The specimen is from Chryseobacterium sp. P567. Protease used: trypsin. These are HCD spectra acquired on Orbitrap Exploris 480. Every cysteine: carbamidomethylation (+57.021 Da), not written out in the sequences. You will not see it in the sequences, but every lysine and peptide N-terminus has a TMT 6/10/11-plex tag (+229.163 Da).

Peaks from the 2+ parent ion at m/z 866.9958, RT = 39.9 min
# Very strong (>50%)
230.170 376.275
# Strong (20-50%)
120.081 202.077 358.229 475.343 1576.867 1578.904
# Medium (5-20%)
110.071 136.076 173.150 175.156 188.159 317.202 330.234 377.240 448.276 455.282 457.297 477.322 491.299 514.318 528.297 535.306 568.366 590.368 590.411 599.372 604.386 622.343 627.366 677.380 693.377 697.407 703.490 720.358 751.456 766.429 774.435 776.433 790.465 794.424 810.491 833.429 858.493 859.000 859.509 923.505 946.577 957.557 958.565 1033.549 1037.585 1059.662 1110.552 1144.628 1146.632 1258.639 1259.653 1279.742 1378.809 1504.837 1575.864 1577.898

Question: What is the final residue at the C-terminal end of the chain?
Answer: The residue is lysine (K).

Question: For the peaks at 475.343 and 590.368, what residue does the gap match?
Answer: A residue mass of 115.027, that of aspartate (D), matches the observed gap of 115.025.

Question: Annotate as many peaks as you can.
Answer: 376.28 -> y1 +K, 475.34 -> y2 +V, 590.37 -> y3 +D, 776.43 -> y5 +AD, 923.51 -> y6 +F, 455.28 -> b2 +PQ, 568.37 -> b3 +L, 697.41 -> b4 +E, 810.49 -> b5 +I, 957.56 -> b6 +F, 1258.64 -> b9 +ADD, 858.49 -> prec-NH3++, 120.08 -> imm. F, 230.17 -> whole tag, 859.00 -> prec-NH3++ 13C, 859.51 -> prec-NH3++ 13C2

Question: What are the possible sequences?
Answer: PQLEIFADDVK - 98%

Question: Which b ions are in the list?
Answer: b2, b3, b4, b5, b6 and b9.

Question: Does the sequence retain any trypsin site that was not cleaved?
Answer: There are none.